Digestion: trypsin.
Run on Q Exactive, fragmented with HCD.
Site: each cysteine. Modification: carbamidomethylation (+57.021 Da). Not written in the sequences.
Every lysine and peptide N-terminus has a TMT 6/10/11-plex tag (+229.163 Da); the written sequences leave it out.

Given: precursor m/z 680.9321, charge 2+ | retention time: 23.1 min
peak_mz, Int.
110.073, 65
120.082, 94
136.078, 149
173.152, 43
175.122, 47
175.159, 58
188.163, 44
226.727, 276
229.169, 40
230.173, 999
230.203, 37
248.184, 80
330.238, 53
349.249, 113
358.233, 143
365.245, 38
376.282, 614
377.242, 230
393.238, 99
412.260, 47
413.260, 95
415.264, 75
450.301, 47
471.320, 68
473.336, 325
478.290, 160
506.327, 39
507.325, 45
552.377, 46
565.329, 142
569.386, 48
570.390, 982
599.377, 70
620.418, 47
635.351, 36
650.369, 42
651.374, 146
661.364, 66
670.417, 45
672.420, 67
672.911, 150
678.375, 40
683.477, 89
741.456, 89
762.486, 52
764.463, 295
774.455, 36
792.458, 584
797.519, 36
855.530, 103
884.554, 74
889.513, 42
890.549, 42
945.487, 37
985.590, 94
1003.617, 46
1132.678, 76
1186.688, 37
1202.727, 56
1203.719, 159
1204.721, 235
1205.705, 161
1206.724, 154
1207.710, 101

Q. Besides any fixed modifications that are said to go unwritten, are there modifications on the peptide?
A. No modification to report.

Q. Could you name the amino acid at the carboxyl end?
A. That is lysine (K).

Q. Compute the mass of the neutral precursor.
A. Multiplying (m/z − 1.00728) by 2 gives a neutral mass of 1359.850 Da.

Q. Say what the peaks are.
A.
tag ion: 230.173
a1: 330.238
b1: 358.233
y1: 376.282
b2: 471.320
y2: 507.325
b3: 599.377
y3: 620.418
b4: 670.417
parent-NH3++: 672.420
b5: 741.456
y5: 762.486
y6: 890.549
b7: 985.590
y7: 1003.617

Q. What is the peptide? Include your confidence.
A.
- QIQAAIMK - very high, 99%

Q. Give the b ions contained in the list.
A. b1, b2, b3, b4, b5 and b7.

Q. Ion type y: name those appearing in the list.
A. y1, y2, y3, y5, y6 and y7.

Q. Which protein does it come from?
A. Vacuolar-sorting protein BRO1 (BRO1, F4HXZ1), residues 664 to 671.

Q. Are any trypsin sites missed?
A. No missed cleavages.